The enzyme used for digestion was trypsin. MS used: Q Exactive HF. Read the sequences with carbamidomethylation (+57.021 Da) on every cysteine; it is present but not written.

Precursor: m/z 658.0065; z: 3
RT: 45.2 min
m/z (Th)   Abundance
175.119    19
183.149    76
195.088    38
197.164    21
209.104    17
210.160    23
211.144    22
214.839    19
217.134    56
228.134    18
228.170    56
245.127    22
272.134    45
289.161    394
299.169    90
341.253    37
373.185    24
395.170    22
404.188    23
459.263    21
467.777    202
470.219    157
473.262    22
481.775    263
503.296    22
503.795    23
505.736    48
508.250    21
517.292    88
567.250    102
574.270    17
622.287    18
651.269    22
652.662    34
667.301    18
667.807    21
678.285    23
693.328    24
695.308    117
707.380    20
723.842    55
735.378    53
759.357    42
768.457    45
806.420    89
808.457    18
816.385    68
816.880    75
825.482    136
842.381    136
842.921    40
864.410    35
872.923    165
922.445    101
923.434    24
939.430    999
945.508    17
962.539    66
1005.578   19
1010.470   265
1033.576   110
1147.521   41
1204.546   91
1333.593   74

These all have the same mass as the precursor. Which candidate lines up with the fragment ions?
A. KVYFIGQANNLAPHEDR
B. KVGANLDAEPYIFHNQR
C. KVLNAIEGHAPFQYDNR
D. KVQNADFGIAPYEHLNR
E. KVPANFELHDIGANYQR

Selected: C, KVLNAIEGHAPFQYDNR. Compare the matched b and y ions: 4 for A, 4 for B, 28 for C, 5 for D and 4 for E.

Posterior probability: 0.99
Fragment assignments: 939.430 -> y7; 289.161 -> y2; 1010.470 -> y8; 481.775 -> b9^2; 872.923 -> y15^2; 470.219 -> y7^2; 842.381 -> y6; 825.482 -> b8; 695.308 -> y5; 1033.576 -> b10; 567.250 -> y4; 922.445 -> y16^2; 1204.546 -> y10; 299.169 -> internal-LNA; 517.292 -> b10^2; 816.880 -> y14^2 iso1; 1333.593 -> y11; 816.385 -> y14^2; 962.539 -> b9; 217.134 -> internal-PF-28; 228.170 -> b2; 723.842 -> y12^2; 505.736 -> y8^2; 272.134 -> y2-17; 768.457 -> b7; 759.357 -> y13^2; 1147.521 -> y9; 195.088 -> internal-GH; 341.253 -> b3; 864.410 -> y15-17^2; 373.185 -> internal-PFQ; 678.285 -> y5-17; 404.188 -> y3; 210.160 -> b2-18; 473.262 -> b9-17^2; 245.127 -> internal-PF; 211.144 -> b2-17; 667.807 -> y11^2 iso1; 1005.578 -> a10; 175.119 -> y1; 228.134 -> internal-LN; 667.301 -> y11^2; 808.457 -> b8-17; 945.508 -> b9-17; 209.104 -> internal-HA; 574.270 -> y9^2